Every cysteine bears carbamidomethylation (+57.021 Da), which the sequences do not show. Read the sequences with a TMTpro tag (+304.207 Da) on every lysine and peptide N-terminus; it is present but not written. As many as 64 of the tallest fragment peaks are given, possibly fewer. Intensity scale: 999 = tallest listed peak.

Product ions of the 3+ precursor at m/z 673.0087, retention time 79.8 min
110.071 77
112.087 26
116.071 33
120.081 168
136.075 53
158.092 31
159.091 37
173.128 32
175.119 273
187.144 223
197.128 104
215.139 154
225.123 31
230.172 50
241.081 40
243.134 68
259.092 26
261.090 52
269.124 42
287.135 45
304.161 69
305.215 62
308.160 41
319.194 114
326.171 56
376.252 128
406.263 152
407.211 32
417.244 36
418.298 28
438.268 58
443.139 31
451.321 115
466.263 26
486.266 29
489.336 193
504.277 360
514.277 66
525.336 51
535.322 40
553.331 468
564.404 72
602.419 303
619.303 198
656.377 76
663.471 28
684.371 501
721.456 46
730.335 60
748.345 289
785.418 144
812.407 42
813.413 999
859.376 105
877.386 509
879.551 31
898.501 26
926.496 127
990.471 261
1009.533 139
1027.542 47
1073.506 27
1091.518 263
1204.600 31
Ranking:
- TFMEITLEEDSIER (confident, 99%)
PTMs: only the fixed ones; Error: -0.2 ppm; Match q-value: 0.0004; Protein's organism: Homo sapiens; Precursor neutral mass: 2016.004 Da; Order not shown by the fragments: none
Peak annotations:
112.09 → imm R-NH3
120.08 → imm F
158.09 → y1-NH3
175.12 → y1
187.14 → internal IT-CO
197.13 → internal IT-H2O
215.14 → internal IT
225.12 → internal EI-H2O
241.08 → internal EE-H2O
243.13 → internal EI
259.09 → internal EE
261.09 → internal ME
287.14 → y2-NH3
304.16 → y2
305.22 → cleaved tag
406.26 → b1
417.24 → y3
486.27 → y4-H2O
504.28 → y4
525.34 → a2
535.32 → b2-H2O
553.33 → b2
619.30 → y5
656.38 → a3
684.37 → b3
730.34 → y6-H2O
748.35 → y6
785.42 → a4
813.41 → b4
859.38 → y7-H2O
877.39 → y7
898.50 → a5
926.50 → b5
990.47 → y8
1009.53 → b6-H2O
1027.54 → b6
1073.51 → y9-H2O
1091.52 → y9
1204.60 → y10

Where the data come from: Organism of origin: Homo sapiens. Recorded for this sample: material: cells. Protease used: trypsin. Which fragmentation method? HCD.